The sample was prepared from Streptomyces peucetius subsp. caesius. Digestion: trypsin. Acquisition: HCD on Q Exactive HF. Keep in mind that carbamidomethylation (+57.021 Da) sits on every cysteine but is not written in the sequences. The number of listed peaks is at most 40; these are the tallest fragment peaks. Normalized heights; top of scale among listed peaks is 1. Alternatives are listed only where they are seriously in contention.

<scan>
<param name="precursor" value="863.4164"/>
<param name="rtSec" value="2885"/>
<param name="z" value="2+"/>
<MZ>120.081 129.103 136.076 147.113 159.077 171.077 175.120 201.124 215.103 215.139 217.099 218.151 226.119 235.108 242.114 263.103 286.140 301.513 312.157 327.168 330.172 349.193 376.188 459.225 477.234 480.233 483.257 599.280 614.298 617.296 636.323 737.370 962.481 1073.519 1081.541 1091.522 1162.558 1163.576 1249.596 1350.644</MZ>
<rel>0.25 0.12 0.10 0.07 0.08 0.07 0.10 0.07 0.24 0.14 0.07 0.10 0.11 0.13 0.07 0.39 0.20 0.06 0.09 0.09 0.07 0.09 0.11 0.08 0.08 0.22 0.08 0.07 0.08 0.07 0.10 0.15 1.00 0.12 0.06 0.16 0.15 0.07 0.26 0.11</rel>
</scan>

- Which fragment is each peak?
  y1 +K 147.113
y2 +A 218.151
y3 +M 349.193
y4 +M 480.233
y6 +GV 636.323
y7 +T 737.370
y9 +PQ 962.481
y10 +E 1091.522
y11 +A 1162.558
y12 +S 1249.596
y13 +T 1350.644
b2 +FD 263.103
b3 +L 376.188
b4 +T 477.234
y1-H2O 129.103
y2-NH3 201.124
y10-H2O 1073.519
b4-H2O 459.225
b6-H2O 617.296
a2 235.108
int SA 159.077
int LT 215.139
int PQ 226.119
int PQT 327.168
int PQTGV 483.257
int PQTGVM 614.298
F immonium 120.081

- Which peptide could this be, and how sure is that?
  FDLTSAEPQTGVMMAK, probability 99%

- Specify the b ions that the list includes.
  b2, b3 and b4.

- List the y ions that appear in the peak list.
  y1, y2, y3, y4, y6, y7, y9, y10, y11, y12 and y13.